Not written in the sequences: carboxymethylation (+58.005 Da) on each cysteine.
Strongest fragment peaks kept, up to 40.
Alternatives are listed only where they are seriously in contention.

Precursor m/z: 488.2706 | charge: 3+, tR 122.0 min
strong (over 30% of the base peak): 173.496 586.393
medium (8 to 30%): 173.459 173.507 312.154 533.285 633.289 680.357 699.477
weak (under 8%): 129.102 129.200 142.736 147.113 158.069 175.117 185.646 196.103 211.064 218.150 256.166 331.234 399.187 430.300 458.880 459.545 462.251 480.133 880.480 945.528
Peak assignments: [(147.113, "y(1) +K"), (218.150, "y(2) +A"), (331.234, "y(3) +L"), (430.300, "y(4) +V"), (586.393, "y(6) +GV"), (699.477, "y(7) +L"), (633.289, "b(6)"), (129.102, "y(1)-H2O"), (256.166, "int GVV"), (312.154, "int PVD"), (399.187, "int SPVD")]
Proposed peptides: {"FSSPVDMLGVVLAK": 0.99}
Theoretical neutral mass: 1461.7901 Da; Precursor mass error: -0.1 ppm; Intensity explained: 37%; Cleavages seen: 7 of 13; Measured neutral mass: 1461.790 Da

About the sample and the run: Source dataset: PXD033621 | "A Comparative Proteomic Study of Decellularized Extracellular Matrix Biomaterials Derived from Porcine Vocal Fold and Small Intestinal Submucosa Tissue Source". Sample organism: Sus scrofa. Recorded for this sample: material: vocal fold; treatment: native (not decellularized). For digestion, trypsin was used. MS instrument: Orbitrap Fusion.